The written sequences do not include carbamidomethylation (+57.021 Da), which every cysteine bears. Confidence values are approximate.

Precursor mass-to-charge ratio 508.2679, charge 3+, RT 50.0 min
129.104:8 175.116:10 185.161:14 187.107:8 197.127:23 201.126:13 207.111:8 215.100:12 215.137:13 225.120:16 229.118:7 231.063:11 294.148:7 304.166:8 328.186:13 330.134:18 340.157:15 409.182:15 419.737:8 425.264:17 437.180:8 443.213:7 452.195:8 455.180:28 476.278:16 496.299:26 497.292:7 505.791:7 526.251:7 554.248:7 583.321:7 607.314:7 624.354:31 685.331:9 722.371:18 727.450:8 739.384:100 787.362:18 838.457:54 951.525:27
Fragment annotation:
175.116: y1
425.264: y3
496.299: y4
624.354: y5
739.384: y6
838.457: y7
419.737: y7(2+)
951.525: y8
476.278: y8(2+)
583.321: y10(2+)
685.331: b6
304.166: y5-17(2+)
722.371: y6-17
225.120: b2-18
340.157: b3-18
455.180: b4-18
554.248: b5-18
215.137: a2
229.118: LD internal
231.063: DD internal
328.186: DVL internal
443.213: LDDV internal
Leading candidate: ELDDVLVDQAHLR (firm)
Mods: none | Error: +2.1 ppm | Matched intensity: 70% | Backbone bonds with an ion: 8 of 12 | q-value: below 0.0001

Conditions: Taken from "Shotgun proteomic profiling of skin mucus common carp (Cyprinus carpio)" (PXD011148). Organism of origin: Cyprinus carpio. Conditions of this sample: material: skin mucus; treatment: Ichthyophthirius multifiliis exposure by cohabitation; time: 9 days post-exposure; group: exposed 9 days. Digestion of the proteins employed trypsin. MS instrument: TripleTOF 5600.